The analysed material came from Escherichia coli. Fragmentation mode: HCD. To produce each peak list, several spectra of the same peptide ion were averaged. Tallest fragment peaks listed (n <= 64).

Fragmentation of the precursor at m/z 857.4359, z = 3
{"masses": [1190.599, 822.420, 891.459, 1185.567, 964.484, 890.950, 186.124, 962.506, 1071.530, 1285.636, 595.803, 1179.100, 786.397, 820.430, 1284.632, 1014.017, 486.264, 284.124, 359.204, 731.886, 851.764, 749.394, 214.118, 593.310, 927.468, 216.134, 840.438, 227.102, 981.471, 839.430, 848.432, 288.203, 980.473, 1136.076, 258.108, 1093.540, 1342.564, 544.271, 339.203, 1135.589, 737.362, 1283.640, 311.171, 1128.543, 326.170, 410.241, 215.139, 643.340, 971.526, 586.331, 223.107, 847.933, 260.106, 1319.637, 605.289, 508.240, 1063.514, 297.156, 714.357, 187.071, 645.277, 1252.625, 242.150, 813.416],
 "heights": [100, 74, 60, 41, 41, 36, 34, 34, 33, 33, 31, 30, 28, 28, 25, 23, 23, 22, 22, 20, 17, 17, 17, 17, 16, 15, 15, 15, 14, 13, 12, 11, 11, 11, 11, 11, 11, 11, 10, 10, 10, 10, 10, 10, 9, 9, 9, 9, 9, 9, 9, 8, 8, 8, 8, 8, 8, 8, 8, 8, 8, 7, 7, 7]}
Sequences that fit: {"NVSKDVFHPVFDVDQQGRPVMR": "90%"}
Molecular formula: C113H176N34O33S; Species: Escherichia coli
Labelled peaks: 971.526 -> y8; 486.264 -> y8++; 593.310 -> y10++ +VD; 822.420 -> y14++; 890.950 -> y15++ +H; 964.484 -> y16++ +F; 1014.017 -> y17++ +V; 1071.530 -> y18++ +D; 1135.589 -> y19++ +K; 1179.100 -> y20++ +S; 786.397 -> y20+++; 214.118 -> b2 +NV; 544.271 -> b5 +SKD; 643.340 -> b6 +V; 927.468 -> b8 +FH; 813.416 -> y14-H2O++; 284.124 -> b3-NH3; 186.124 -> a2; 851.764 -> p-NH3+++; 1285.636 -> p++; 891.459 -> y15++ M+1; 1136.076 -> y19++ M+1